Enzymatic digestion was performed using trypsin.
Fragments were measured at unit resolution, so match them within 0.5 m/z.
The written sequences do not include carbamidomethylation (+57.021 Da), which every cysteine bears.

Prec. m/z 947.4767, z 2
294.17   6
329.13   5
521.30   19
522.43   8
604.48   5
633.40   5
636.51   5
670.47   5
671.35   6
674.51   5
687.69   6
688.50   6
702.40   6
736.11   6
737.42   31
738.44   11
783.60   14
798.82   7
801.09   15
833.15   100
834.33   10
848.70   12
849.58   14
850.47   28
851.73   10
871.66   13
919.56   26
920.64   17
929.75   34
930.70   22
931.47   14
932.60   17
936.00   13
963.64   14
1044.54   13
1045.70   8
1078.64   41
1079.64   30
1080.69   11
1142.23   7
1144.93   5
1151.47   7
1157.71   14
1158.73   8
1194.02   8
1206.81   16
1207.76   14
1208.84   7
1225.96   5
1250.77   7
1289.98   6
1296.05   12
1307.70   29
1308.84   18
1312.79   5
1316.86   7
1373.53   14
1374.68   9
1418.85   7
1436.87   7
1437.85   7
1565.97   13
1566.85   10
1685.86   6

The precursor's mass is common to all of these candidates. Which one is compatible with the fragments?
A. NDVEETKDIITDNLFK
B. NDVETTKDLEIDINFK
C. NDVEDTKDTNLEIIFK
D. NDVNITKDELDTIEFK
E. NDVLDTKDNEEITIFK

A

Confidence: confident
Peak annotations: y2 = 294.17 | b3 = 329.13 | y4 = 521.30 | y4 iso1 = 522.43 | y5 = 636.51 | b6-H2O = 670.47 | b6-NH3 = 671.35 | b6 = 688.50 | y6 = 737.42 | y6 iso1 = 738.44 | y13^2 = 783.60 | b14^2 = 801.09 | y14^2 = 833.15 | y7 = 850.47 | y8 = 963.64 | b9 = 1044.54 | b9 iso1 = 1045.70 | y9 = 1078.64 | y9 iso1 = 1079.64 | b10 = 1157.71 | b10 iso1 = 1158.73 | y10 = 1206.81 | y10 iso1 = 1207.76 | y11 = 1307.70 | y11 iso1 = 1308.84 | b12 = 1373.53 | b12 iso1 = 1374.68 | y12-H2O = 1418.85 | y12 = 1436.87 | y12 iso1 = 1437.85 | y13 = 1565.97 | y13 iso1 = 1566.85